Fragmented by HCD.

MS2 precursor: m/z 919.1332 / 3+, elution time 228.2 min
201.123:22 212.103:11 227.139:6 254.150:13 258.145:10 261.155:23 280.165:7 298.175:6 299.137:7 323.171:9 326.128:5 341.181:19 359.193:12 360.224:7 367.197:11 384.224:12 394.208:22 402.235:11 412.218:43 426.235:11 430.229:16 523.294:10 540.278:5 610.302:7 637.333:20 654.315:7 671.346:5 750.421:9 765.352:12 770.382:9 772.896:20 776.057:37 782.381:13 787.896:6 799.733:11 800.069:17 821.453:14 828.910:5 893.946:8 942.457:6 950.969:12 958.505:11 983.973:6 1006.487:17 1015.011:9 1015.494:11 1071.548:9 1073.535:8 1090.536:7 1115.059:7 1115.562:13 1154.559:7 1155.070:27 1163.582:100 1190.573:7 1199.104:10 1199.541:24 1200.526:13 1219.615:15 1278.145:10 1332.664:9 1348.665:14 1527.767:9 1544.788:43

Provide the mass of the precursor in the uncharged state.
Take the m/z, subtract 1.00728, multiply what remains by 3, and you get 2754.378 Da.

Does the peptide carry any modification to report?
Modifications to report: none.

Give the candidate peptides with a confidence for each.
  SLGTAPSLQNNQPVEFNHAINYVNK	0.99

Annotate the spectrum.
m/z 201.123: b2
m/z 258.145: b3
m/z 261.155: y2
m/z 280.165: internal PSL-H2O
m/z 298.175: internal PSL
m/z 341.181: b4-H2O
m/z 359.193: b4
m/z 360.224: y3
m/z 367.197: y6-NH3++
m/z 402.235: a5
m/z 412.218: b5-H2O
m/z 426.235: internal PSLQ
m/z 430.229: b5
m/z 523.294: y4
m/z 540.278: internal PSLQN
m/z 637.333: y5
m/z 750.421: y6
m/z 772.896: y13++
m/z 821.453: y7
m/z 893.946: y15++
m/z 942.457: y16-NH3++
m/z 950.969: y16++
m/z 958.505: y8
m/z 1006.487: y17-NH3++
m/z 1015.011: y17++
m/z 1071.548: y18++
m/z 1115.059: y19++
m/z 1115.562: y19++ iso1
m/z 1155.070: y20-NH3++
m/z 1163.582: y20++
m/z 1199.104: y21++
m/z 1219.615: y10
m/z 1278.145: y23++
m/z 1348.665: y11
m/z 1527.767: y13-NH3
m/z 1544.788: y13

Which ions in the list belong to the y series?
y2, y3, y4, y5, y6, y7, y8, y10, y11, y13, y15, y16, y17, y18, y19, y20, y21 and y23.

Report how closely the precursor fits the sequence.
Referenced to the computed m/z of 919.1315, the error is +1.9 ppm.